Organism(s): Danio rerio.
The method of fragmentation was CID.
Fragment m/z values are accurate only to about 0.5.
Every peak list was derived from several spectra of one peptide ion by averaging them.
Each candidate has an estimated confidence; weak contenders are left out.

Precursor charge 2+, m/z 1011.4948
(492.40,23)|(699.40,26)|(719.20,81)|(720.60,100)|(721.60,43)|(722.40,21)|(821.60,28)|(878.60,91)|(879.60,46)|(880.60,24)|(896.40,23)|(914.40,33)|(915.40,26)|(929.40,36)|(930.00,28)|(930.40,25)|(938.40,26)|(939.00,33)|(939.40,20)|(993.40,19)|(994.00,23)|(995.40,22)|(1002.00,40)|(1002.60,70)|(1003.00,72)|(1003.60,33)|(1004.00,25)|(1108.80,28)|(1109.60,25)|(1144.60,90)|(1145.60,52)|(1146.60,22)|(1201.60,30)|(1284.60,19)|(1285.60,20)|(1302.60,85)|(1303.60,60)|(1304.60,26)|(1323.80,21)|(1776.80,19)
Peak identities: y4 492.40 | b6 699.40 | y6 720.60 | y6 13C 721.60 | y7 821.60 | y8 878.60 | y8 13C 879.60 | b8-H2O 896.40 | b8 914.40 | b9-H2O 995.40 | prec-H2O++ 1002.60 | y10 1108.80 | b10 1144.60 | b10 13C 1145.60 | b11 1201.60 | b12-H2O 1284.60 | b12-NH3 1285.60 | b12 1302.60 | b12 13C 1303.60 | y12 1323.80 | b16 1776.80
Peptide matches:
#1 GHVFEESQVMGTPMFVVK (90%)
Chemical formula: C91H140N22O26S2
Calculated monoisotopic mass: 2020.9751 Da
Intensity explained: 61%
Protein: Elongation factor 2b (eef2b, Q6P3J5)
Taxon: Danio rerio
Order not shown by the fragments: G1-E6, S7-Q8, V9-M10, P13-M14, F15-V16, V17-K18